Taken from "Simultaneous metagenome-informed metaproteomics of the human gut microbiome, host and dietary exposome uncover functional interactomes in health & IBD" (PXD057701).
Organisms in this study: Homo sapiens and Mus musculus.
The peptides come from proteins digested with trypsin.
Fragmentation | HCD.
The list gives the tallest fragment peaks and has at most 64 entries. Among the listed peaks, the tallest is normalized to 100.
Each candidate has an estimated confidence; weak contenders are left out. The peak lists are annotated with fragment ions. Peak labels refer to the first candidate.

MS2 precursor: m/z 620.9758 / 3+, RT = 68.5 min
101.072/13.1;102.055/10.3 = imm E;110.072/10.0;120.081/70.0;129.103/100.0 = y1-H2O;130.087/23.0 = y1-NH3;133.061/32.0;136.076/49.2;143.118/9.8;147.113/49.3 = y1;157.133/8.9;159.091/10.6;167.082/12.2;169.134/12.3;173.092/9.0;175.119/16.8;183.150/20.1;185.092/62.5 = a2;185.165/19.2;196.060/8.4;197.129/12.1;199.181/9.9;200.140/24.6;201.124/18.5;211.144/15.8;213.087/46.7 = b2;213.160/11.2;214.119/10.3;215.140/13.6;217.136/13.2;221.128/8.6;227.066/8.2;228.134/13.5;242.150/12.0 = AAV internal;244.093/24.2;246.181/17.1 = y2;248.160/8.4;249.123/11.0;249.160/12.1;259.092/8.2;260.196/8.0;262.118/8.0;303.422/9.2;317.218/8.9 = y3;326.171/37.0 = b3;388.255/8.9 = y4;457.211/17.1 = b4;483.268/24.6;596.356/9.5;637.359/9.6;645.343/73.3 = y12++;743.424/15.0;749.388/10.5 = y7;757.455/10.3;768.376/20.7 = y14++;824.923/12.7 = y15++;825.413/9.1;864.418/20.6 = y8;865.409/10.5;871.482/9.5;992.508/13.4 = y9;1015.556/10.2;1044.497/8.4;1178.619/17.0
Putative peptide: DPLMDPSLKDMTEAAVK
Confidence: very high, 99%
PTMs: none; Elemental formula: C79H133N19O28S2; Calculated monoisotopic mass: 1859.9009 Da; Error: +2.5 ppm; Cleavages seen: 11 of 16; Protein: Alkaline phosphatase (Akp3, F8VQM0)